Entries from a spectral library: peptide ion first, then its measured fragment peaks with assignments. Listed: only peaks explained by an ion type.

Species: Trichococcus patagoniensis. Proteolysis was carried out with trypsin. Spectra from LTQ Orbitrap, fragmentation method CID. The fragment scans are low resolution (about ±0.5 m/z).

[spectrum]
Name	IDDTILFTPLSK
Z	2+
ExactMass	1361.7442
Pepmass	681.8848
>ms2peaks
344.17 = 4 <b3>;
444.11 = 25 <y4>;
530.16 = 9 <a5>;
545.29 = 33 <y5>;
671.44 = 14 <b6>;
672.70 = 25 <precursor-H2O(2+)>;
692.41 = 40 <y6>;
805.35 = 100 <y7>;
918.83 = 38 <y8>;
1134.43 = 11 <y10>
Confidence in the match: 0.99

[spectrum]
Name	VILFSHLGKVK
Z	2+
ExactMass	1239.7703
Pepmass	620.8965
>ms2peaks
413.23 = 10 <y4-H2O>;
431.41 = 41 <y4>;
458.18 = 35 <y8(2+)>;
515.16 = 100 <y9(2+)>;
544.39 = 23 <y5>;
547.77 = 39 <b10(2+)>;
571.53 = 14 <y10(2+)>;
611.68 = 68 <precursor-H2O(2+)>;
681.47 = 16 <y6>;
768.43 = 32 <y7>;
810.40 = 57 <b7>;
915.49 = 94 <y8>;
995.40 = 34 <b9>;
996.35 = 22 <b9 isotope>;
1028.34 = 65 <y9>;
1029.48 = 53 <y9 isotope>;
1094.74 = 16 <b10>;
1095.70 = 12 <b10 isotope>
Confidence in the match: 0.99

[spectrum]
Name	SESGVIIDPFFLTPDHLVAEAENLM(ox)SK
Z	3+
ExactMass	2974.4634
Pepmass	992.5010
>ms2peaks
460.00 = 3 <b5>;
573.06 = 3 <b6>;
668.10 = 3 <b7-H2O>;
785.50 = 4 <y14(2+)>;
801.16 = 5 <b8>;
836.10 = 4 <y15(2+)>;
920.55 = 11 <y25(3+)>;
935.00 = 2 <b17(2+)>;
1088.14 = 31 <y19(2+)>;
1107.25 = 2 <y10>;
1145.44 = 31 <y20(2+)>;
1202.11 = 71 <y21(2+)>;
1258.71 = 100 <y22(2+)>;
1307.98 = 6 <y23(2+)>;
1336.85 = 12 <y24(2+)>;
1380.09 = 8 <y25(2+)>
Confidence in the match: 0.99

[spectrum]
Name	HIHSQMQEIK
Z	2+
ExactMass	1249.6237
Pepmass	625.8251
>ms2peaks
223.08 = 15 <a2>;
251.05 = 34 <b2>;
370.27 = 22 <b3-H2O>;
557.36 = 22 <y9(2+)>;
616.87 = 68 <precursor-H2O(2+)>;
734.28 = 8 <b6>;
776.41 = 3 <y6>;
982.33 = 11 <y8-H2O>;
991.41 = 32 <b8>;
1000.47 = 100 <y8>;
1001.42 = 11 <y8 isotope>;
1104.34 = 15 <b9>;
1105.34 = 3 <b9 isotope>;
1113.50 = 6 <y9>
Confidence in the match: 0.99